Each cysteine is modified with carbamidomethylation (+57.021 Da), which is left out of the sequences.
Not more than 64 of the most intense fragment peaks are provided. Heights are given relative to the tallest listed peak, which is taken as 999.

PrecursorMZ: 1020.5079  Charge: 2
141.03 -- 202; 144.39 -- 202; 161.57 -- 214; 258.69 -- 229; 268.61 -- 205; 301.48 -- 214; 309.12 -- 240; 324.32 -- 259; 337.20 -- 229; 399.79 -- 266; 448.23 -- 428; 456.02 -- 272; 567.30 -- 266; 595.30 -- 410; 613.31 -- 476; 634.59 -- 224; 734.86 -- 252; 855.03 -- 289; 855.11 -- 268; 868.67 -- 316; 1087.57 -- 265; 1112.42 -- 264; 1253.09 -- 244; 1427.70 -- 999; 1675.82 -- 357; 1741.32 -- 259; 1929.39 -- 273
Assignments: 1427.70 = y(13); 613.31 = b(6); 448.23 = b(5)-H2O; 595.30 = b(6)-H2O; 1675.82 = y(15); 1087.57 = y(10)
Suggested sequence: VGAHTFPNEPTLQSTDTPK (tentative, 60%)

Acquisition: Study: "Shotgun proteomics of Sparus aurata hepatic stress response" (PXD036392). This sample is of Sparus aurata origin. Experimental condition: material: liver; trial: hypoxia; time: 48 h. Proteins were digested with trypsin. Instrument of acquisition: Q Exactive.